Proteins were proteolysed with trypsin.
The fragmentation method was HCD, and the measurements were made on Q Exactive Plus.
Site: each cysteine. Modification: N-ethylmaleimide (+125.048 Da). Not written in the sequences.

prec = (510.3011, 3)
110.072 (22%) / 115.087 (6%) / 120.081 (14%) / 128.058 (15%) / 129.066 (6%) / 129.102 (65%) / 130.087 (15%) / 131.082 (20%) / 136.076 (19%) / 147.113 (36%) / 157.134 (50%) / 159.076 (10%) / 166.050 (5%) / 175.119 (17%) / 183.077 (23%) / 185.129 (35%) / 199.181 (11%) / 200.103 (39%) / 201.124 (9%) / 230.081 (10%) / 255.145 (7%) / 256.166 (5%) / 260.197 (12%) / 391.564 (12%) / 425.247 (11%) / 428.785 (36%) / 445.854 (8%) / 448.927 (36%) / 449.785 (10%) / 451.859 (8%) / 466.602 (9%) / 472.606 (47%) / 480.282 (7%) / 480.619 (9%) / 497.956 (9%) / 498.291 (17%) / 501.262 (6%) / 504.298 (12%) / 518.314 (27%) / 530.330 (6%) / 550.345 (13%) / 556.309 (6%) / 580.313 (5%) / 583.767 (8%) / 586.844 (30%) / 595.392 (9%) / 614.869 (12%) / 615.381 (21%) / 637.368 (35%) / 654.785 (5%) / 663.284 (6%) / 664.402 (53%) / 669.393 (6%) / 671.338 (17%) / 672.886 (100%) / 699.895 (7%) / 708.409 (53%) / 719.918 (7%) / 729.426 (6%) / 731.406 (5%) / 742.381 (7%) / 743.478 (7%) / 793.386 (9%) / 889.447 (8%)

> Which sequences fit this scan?
- LAATHHFRPIIPR (prob. 99%)

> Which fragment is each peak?
mz,ion
175.119,y1 +R
595.392,y5
449.785,y7 2+ +FR
518.314,y8 2+ +H
586.844,y9 2+ +H
637.368,y10 2+ +T
425.247,y10 3+
672.886,y11 2+ +A
448.927,y11 3+
708.409,y12 2+ +A
472.606,y12 3+
185.129,b2 +LA
256.166,b3 +A
255.145,y2-NH3
699.895,y12-NH3 2+
157.134,a2
504.298,precursor-H2O 3+
110.072,imm. H
120.081,imm. F